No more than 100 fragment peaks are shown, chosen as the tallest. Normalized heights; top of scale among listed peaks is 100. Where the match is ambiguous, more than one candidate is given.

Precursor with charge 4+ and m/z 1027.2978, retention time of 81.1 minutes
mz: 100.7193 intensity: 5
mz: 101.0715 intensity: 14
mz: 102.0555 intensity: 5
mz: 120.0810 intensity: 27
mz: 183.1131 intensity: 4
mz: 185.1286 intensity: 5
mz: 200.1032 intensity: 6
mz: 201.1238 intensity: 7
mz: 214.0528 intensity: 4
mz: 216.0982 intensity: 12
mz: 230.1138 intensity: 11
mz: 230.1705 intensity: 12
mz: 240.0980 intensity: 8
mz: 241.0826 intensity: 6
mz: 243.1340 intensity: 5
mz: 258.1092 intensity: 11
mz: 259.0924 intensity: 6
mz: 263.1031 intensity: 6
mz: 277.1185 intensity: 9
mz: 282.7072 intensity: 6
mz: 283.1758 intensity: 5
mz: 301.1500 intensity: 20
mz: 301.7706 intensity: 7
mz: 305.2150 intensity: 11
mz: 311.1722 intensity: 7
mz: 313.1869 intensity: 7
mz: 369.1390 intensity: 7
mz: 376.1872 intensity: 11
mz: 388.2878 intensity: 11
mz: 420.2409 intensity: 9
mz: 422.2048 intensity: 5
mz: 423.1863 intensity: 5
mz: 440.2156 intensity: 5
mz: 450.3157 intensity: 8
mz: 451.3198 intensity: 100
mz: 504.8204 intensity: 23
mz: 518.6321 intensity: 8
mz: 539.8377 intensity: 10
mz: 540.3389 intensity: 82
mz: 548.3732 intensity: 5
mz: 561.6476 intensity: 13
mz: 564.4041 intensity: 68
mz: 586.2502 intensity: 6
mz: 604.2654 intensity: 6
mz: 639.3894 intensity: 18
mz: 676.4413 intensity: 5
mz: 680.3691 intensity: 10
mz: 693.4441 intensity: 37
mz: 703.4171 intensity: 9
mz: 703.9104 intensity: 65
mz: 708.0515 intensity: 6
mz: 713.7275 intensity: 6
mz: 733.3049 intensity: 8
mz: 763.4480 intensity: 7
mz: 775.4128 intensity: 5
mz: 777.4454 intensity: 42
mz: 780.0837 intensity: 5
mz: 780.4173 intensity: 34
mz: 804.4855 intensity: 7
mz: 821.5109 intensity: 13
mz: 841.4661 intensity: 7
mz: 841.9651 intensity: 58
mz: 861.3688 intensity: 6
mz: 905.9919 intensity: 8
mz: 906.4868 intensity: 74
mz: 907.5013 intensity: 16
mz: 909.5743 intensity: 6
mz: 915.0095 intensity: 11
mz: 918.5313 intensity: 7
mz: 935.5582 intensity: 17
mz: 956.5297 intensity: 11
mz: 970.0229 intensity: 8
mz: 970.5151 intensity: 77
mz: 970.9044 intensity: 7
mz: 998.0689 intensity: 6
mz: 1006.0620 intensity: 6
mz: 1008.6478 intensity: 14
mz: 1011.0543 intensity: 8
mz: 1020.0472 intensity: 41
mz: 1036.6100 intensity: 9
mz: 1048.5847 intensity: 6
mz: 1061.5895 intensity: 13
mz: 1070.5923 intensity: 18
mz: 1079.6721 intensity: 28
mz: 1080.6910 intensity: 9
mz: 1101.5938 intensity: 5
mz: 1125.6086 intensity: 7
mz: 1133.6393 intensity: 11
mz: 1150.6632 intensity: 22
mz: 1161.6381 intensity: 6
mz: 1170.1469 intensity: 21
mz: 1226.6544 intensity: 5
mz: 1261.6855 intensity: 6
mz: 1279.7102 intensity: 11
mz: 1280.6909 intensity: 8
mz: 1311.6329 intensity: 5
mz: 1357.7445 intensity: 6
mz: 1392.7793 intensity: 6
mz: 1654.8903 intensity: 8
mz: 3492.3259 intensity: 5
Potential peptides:
1) (tmtpro)-DK(tmtpro)GVAPTEFEEQVTQALFDLENTNQELK(tmtpro): confident, 99%
Mass error: -1.4 ppm; Share of listed intensity explained: 71%; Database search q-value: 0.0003; Organism: Arabidopsis thaliana; Order not shown by the fragments: K2-G3, P6-T7, Q15-L17, F18-D19, L20-N22
Annotation:
* 451.3198 = y1
* 564.4041 = y2
* 282.7072 = y2++
* 693.4441 = y3
* 821.5109 = y4
* 935.5582 = y5
* 1036.6100 = y6
* 1392.7793 = y9
* 420.2409 = b1
* 909.5743 = b3
* 1008.6478 = b4
* 504.8204 = b4++
* 1079.6721 = b5
* 540.3389 = b5++
* 639.3894 = b7++
* 703.9104 = b8++
* 777.4454 = b9++
* 841.9651 = b10++
* 906.4868 = b11++
* 970.5151 = b12++
* 1020.0472 = b13++
* 1070.5923 = b14++
* 1226.6544 = b17++
* 804.4855 = y4-NH3
* 918.5313 = y5-NH3
* 1261.6855 = y8-H2O
* 1011.0543 = b13-H2O++
* 1125.6086 = b15-H2O++
* 183.1131 = int(VT-H2O)
* 185.1286 = int(AL)
* 200.1032 = int(QA)
* 201.1238 = int(VT)
* 216.0982 = int(NT)
* 230.1138 = int(TQ)
* 240.0980 = int(EQ-H2O)
* 241.0826 = int(EE-H2O)
* 243.1340 = int(LE)
* 258.1092 = int(EQ)
* 259.0924 = int(EE)
* 263.1031 = int(FD)
* 277.1185 = int(EF)
* 301.1500 = int(TQA)
* 313.1869 = int(QAL)
* 376.1872 = int(LFD)
* 604.2654 = int(PTEFE)
* 733.3049 = int(PTEFEE)
* 101.0715 = imm. Q
* 102.0555 = imm. E
* 120.0810 = imm. F
* 305.2150 = tag ion

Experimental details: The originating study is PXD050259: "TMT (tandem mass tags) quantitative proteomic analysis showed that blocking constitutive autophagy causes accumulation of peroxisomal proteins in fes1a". The sample under study is from Arabidopsis thaliana. Conditions of this sample: material: seedlings; medium: MS solid medium. Digested with trypsin. MS/MS on Q Exactive HF, fragmentation by HCD.